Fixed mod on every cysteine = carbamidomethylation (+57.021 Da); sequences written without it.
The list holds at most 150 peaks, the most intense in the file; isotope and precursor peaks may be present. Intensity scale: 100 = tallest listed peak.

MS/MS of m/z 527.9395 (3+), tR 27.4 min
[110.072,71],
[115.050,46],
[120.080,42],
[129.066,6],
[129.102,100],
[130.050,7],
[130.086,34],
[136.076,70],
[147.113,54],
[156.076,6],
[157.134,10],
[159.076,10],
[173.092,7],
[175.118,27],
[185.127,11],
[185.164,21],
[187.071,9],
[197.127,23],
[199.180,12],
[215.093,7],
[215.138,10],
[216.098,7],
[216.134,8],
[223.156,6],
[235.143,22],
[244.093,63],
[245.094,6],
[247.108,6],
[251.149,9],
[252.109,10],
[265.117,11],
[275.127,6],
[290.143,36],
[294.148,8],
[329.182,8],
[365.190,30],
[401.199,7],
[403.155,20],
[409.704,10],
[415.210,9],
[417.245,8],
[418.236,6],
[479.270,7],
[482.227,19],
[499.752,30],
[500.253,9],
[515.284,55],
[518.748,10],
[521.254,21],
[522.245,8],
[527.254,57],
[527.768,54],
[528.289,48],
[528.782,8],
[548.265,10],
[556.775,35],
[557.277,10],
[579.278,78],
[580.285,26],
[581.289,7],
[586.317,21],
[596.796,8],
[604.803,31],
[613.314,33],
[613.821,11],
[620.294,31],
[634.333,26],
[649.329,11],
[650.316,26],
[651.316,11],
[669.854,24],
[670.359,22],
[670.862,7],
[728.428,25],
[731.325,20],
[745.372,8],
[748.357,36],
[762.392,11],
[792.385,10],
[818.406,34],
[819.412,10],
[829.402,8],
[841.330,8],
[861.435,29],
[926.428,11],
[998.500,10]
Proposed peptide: GGEILNHIQNSSNAK
Confidence: secure
Modified residues: none
Calculated mass: 1580.7907 Da
Precursor error: +3.8 ppm
Share of listed intensity explained: 42%
Bonds covered: 9 of 14
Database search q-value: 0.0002
Residues the ladder does not order: N10-A14
Labelled peaks:
- 147.113: y(1) +K
- 620.294: y(6)
- 748.357: y(7) +Q
- 861.435: y(8) +I
- 998.500: y(9) +H
- 499.752: y(9)^2+
- 556.775: y(10)^2+ +N
- 613.314: y(11)^2+ +L
- 669.854: y(12)^2+ +I
- 115.050: b(2) +GG
- 244.093: b(3) +E
- 129.102: y(1)-18
- 130.086: y(1)-17
- 731.325: y(7)-17
- 548.265: y(10)-17^2+
- 604.803: y(11)-17^2+
- 365.190: int LNH
- 403.155: int NSSN
- 110.072: immonium H
- 245.094: b(3) 13C
- 500.253: y(9)^2+ 13C
- 557.277: y(10)^2+ 13C
- 613.821: y(11)^2+ 13C
- 670.359: y(12)^2+ 13C
- 670.862: y(12)^2+ 13C2
Further peaks fit a co-eluting peptide: M(ox)QKEITALAPSTM(ox)K, charge 3, m/z 527.61; its peaks: y(2) 294.148, y(4) 482.227, y(5) 579.278, y(6) 650.316, b(7) 818.406

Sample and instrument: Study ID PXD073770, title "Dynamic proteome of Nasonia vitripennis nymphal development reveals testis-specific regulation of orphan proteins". The sample material stems from Nasonia vitripennis. Digestion: trypsin. Instrument = Q Exactive HF.